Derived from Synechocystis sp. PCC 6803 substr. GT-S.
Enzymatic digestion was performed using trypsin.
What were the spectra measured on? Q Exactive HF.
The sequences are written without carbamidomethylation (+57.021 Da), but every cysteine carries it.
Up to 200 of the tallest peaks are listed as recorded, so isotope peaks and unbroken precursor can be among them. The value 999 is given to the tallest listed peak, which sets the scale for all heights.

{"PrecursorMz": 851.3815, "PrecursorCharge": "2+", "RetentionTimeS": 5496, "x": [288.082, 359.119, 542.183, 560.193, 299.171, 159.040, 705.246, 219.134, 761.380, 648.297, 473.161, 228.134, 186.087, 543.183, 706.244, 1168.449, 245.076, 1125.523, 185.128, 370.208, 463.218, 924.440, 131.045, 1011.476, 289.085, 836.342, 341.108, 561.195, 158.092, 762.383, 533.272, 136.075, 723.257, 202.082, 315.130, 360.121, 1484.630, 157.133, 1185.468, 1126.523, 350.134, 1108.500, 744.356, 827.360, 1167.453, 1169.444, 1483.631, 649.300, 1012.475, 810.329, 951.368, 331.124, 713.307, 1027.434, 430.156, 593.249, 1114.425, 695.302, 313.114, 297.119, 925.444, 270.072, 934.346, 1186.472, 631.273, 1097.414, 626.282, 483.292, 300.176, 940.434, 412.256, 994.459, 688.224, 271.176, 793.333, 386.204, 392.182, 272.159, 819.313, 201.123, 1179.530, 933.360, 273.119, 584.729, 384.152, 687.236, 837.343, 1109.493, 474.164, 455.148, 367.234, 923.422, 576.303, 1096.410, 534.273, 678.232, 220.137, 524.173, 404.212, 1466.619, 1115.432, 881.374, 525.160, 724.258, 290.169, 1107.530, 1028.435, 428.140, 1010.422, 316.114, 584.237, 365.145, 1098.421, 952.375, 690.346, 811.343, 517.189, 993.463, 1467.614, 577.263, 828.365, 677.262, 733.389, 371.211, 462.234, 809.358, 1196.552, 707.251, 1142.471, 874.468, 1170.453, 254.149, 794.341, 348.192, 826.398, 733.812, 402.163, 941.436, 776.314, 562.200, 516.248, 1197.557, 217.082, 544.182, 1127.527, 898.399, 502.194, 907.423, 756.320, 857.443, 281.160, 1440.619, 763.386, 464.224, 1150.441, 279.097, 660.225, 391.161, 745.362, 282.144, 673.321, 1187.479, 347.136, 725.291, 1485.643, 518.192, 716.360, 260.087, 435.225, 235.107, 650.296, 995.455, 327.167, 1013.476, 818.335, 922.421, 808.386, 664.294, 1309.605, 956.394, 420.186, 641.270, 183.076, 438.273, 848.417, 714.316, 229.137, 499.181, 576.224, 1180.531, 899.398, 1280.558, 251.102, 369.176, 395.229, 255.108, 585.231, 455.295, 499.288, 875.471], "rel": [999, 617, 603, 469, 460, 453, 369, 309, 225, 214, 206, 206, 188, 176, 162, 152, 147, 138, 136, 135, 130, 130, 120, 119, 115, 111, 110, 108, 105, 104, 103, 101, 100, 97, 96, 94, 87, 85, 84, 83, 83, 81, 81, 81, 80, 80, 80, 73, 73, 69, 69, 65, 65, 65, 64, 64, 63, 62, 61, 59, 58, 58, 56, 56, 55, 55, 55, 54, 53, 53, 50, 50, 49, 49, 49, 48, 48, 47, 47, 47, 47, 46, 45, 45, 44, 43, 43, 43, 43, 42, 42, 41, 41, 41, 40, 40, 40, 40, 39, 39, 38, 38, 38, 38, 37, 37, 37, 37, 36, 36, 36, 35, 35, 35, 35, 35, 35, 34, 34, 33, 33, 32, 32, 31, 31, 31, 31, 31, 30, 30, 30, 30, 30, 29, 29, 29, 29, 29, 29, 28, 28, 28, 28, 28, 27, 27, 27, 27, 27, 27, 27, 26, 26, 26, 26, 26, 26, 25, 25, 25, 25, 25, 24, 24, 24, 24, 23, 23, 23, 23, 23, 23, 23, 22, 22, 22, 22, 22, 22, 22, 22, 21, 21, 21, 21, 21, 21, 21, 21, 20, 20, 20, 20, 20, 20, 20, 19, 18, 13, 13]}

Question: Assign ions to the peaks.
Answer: 131.05 (a1) | 136.08 (imm(Y)) | 157.13 (AI-CO internal) | 158.09 (AN-CO internal) | 159.04 (b1) | 185.13 (AI internal) | 186.09 (AN internal) | 201.12 (y2-H2O) | 202.08 (NS internal) | 219.13 (y2) | 220.14 (y2 isotope) | 228.13 (IN internal) | 229.14 (IN internal isotope) | 235.11 (YA internal) | 251.10 (SY internal) | 255.11 (ANS-H2O internal) | 260.09 (a2) | 270.07 (b2-H2O) | 272.16 (y3-H2O) | 273.12 (ANS internal) | 279.10 (DY internal) | 288.08 (b2) | 289.09 (b2 isotope) | 290.17 (y3) | 297.12 (EAN-H2O internal) | 299.17 (AIN internal) | 300.18 (AIN internal isotope) | 315.13 (EAN internal) | 331.12 (a3) | 341.11 (b3-H2O) | 347.14 (NSY-H2O internal) | 348.19 (YAI internal) | 350.13 (DYA internal) | 359.12 (b3) | 360.12 (b3 isotope) | 365.15 (NSY internal) | 370.21 (AINA internal) | 371.21 (AINA internal isotope) | 386.20 (y4-H2O) | 392.18 (YLD internal) | 402.16 (EANS internal) | 404.21 (y4) | 412.26 (INAL internal) | 455.15 (b4-H2O) | 462.23 (YAIN internal) | 463.22 (LDYA internal) | 464.22 (LDYA internal isotope) | 473.16 (b4) | 474.16 (b4 isotope) | 499.29 (y5-H2O) | 542.18 (b5-H2O) | 543.18 (b5-H2O isotope) | 544.18 (b5-H2O 2nd isotope) | 560.19 (b5) | 561.20 (b5 isotope) | 562.20 (b5 2nd isotope) | 705.25 (b6-H2O) | 706.24 (b6-H2O isotope) | 707.25 (b6-H2O 2nd isotope) | 723.26 (b6) | 724.26 (b6 isotope) | 733.39 (y7-H2O) | 818.34 (b7-H2O) | 819.31 (b7-NH3) | 836.34 (b7) | 837.34 (b7 isotope) | 848.42 (y8-H2O) | 933.36 (b8-H2O) | 934.35 (b8-NH3) | 951.37 (b8) | 952.38 (b8 isotope) | 1096.41 (b9-H2O) | 1097.41 (b9-NH3) | 1098.42 (b9-NH3 isotope) | 1114.43 (b9) | 1115.43 (b9 isotope) | 1167.45 (b10-H2O) | 1168.45 (b10-NH3) | 1169.44 (b10-NH3 isotope) | 1170.45 (b10-NH3 2nd isotope) | 1185.47 (b10) | 1186.47 (b10 isotope) | 1187.48 (b10 2nd isotope) | 1483.63 (b13) | 1484.63 (b13 isotope) | 1485.64 (b13 2nd isotope)

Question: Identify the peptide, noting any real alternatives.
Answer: (carb)-DEANSYLDYAINALS
Probability: 0.90

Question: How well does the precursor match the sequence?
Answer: The error is -2.7 ppm relative to the theoretical m/z of 851.3838.

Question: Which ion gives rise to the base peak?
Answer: The signal at m/z 288.082 corresponds to b2, namely the first 2 residues (DE), charge 1+.

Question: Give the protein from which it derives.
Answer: C-phycocyanin alpha subunit (cpcA, Q54715), residues 148 to 162.